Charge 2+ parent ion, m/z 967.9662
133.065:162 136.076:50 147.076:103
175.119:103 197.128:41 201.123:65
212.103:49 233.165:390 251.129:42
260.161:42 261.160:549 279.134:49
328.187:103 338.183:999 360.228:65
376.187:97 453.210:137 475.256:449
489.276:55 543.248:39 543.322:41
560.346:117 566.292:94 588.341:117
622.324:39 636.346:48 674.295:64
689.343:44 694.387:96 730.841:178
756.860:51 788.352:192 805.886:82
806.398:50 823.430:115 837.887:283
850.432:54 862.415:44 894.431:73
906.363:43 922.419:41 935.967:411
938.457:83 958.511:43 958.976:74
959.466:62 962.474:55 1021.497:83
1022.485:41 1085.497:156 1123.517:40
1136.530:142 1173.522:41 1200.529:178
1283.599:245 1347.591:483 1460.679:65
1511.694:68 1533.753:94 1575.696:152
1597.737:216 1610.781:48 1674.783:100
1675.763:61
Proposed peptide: FLVDIFDM(+15.99)DEKIDYR
Reliability: firm
Precursor error: +2.4 ppm
Matched intensity: 84%
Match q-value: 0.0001
Species: Saccharomyces cerevisiae
Observed mass: 1933.918 Da
Order taken from the database: none
Fragment matches: 136.076 = Y immonium, 175.119 = y1, 233.165 = a2, 261.160 = b2, 328.187 = int(LVD), 338.183 = y2, 360.228 = b3, 376.187 = int(DIF), 453.210 = y3, 475.256 = b4, 543.248 = y8(2+), 560.346 = a5, 566.292 = y4, 588.341 = b5, 674.295 = y10(2+), 694.387 = y5, 730.841 = y11(2+), 788.352 = y12(2+), 805.886 = y13-CH4SO(2+), 806.398 = y6-NH3, 823.430 = y6, 837.887 = y13(2+), 850.432 = b7, 894.431 = y14(2+), 935.967 = parent-CH4SO(2+), 938.457 = y7, 1021.497 = y8-CH4SO, 1085.497 = y8, 1136.530 = y9-CH4SO, 1200.529 = y9, 1283.599 = y10-CH4SO, 1347.591 = y10, 1460.679 = y11, 1511.694 = y12-CH4SO, 1533.753 = b13-CH4SO, 1575.696 = y12, 1597.737 = b13, 1610.781 = y13-CH4SO, 1674.783 = y13

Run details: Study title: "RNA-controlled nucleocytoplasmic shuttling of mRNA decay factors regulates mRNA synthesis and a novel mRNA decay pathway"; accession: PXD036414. Material from Saccharomyces cerevisiae was analysed. Sample details: treatment: anti-FLAG pull-down (bait Xrn1-FLAG); extract: SDS-PAGE in-gel tryptic digest. Protease for the digest: trypsin. The measurements used Q Exactive as the mass spectrometer and HCD for fragmentation.